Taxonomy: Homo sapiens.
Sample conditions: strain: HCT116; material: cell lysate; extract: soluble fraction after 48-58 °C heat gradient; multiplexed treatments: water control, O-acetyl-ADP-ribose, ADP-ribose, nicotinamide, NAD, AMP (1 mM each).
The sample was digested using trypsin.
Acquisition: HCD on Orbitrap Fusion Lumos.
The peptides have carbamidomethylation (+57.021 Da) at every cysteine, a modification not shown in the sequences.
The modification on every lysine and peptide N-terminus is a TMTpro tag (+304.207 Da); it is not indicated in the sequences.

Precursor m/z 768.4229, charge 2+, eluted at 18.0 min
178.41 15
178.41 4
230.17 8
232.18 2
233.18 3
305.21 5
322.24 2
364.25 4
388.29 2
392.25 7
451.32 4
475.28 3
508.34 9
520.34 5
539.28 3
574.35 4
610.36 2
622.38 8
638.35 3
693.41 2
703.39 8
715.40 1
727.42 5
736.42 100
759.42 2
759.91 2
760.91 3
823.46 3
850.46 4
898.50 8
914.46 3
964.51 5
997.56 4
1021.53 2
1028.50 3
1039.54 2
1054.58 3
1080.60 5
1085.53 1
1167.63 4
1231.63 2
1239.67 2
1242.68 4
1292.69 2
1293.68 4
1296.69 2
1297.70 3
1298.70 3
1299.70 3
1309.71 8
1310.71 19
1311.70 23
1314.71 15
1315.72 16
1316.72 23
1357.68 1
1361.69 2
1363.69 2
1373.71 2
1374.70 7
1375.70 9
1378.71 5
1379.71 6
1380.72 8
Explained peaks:
mz,ion
451.32,y1
508.34,y2
622.38,y3
898.50,y5
997.56,y6
392.25,b1
539.28,b2
638.35,b3
914.46,b5
1028.50,b6
1085.53,b7
1080.60,y7-CH4SO
475.28,b2-CH4SO
574.35,b3-CH4SO
703.39,b4-CH4SO
850.46,b5-CH4SO
964.51,b6-CH4SO
1021.53,b7-CH4SO
364.25,a1
610.36,a3
736.42,precursor-CH4SO 2+
759.42,precursor-H2O 2+
759.91,precursor-NH3 2+
305.21,intact tag
Sequence: SM[+15.9949]VEFNGK
Probability correct: 80%
Neutral mass: 1534.831 Da